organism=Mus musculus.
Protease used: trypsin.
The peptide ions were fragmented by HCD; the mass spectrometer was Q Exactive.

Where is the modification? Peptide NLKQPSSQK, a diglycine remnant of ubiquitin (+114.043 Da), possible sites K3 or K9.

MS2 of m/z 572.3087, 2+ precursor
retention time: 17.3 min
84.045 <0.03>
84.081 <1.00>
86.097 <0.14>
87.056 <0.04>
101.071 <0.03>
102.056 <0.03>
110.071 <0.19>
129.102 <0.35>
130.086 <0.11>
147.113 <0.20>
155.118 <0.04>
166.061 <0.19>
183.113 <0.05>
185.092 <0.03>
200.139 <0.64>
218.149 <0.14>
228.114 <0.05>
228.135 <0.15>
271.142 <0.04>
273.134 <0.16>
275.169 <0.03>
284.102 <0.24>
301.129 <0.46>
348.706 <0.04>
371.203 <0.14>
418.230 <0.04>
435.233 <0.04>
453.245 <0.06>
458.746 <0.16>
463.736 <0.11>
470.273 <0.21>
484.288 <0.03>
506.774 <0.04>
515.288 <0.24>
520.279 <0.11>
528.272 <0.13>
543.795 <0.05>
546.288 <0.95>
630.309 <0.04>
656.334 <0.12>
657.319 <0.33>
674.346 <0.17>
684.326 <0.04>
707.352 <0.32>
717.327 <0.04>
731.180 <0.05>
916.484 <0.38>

Looking at y1 at 147.113, b3 at 470.273 and y5 at 546.288, the match is with K3, not with K9. NLK[+114.0429]QPSSQK, modified at K3.

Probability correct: 99%
Marked peaks:
147.11 → y1
275.17 → y2
546.29 → y5
674.35 → y6
916.48 → y7
458.75 → y7^2
515.29 → y8^2
228.14 → b2
470.27 → b3
129.10 → y1-H2O
130.09 → y1-NH3
528.27 → y5-H2O
656.33 → y6-H2O
657.32 → y6-NH3
506.77 → y8-NH3^2
453.25 → b3-NH3
87.06 → a1
200.14 → a2
185.09 → int PS
371.20 → int K[+114.0429]Q
484.29 → int LK[+114.0429]Q
84.05 → Imm-Q-NH3
84.08 → Imm-K-NH3
86.10 → Imm-L/I
101.07 → Imm-Q